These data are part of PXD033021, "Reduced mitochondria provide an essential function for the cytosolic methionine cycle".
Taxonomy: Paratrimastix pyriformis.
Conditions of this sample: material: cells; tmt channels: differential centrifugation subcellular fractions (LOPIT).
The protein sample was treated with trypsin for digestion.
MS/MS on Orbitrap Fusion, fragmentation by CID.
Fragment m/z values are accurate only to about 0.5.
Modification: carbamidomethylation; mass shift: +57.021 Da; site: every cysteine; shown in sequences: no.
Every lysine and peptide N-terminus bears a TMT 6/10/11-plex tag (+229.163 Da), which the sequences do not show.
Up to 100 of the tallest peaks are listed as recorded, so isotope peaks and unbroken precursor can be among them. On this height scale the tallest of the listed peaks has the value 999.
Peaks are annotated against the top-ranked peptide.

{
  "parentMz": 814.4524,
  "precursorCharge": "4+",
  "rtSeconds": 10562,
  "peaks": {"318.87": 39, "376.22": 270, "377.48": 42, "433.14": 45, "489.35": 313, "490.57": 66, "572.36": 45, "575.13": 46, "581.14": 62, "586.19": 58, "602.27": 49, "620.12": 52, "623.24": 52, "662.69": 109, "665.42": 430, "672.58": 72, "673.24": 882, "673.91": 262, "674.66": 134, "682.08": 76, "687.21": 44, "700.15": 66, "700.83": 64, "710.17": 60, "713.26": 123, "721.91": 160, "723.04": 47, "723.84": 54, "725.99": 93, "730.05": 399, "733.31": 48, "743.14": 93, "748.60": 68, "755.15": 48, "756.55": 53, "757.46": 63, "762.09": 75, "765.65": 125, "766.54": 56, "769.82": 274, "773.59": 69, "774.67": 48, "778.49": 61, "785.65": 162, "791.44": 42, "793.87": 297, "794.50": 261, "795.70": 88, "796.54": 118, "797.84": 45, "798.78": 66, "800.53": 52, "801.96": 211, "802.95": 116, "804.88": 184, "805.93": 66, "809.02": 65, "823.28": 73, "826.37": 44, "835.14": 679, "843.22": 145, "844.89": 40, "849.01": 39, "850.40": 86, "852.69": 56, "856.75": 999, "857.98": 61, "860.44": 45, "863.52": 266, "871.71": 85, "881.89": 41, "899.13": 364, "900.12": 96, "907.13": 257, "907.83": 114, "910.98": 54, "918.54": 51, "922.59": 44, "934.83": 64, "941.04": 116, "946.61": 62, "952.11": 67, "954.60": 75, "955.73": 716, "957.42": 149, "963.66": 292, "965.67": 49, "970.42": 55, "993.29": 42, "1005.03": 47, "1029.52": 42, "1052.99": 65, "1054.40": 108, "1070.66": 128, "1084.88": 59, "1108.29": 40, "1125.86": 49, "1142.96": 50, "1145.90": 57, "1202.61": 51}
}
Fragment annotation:
376.22 y1
489.35 y2
673.24 y10^2+
730.05 y11^2+
765.65 y12^2+
793.87 y13^2+
850.40 y14^2+
907.83 y15^2+
757.46 b5
856.75 b6
835.14 b13^2+
863.52 b14^2+
899.13 b15^2+
955.73 b16^2+
Best match: FIGPLVPMLDENLGALPPAVEESM(+15.99)LK - 99%
Theoretical neutral mass: 3253.7748 Da
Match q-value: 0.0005
Protein: Ubiquitinconjugating enzyme subfamily protein (PAPYR_6789, A0ABQ8UK41)
Residues: 458-483
Organism: Paratrimastix pyriformis
Observed mass: 3253.780 Da
Order taken from the database: F1-L5, P7-E11, P17-M24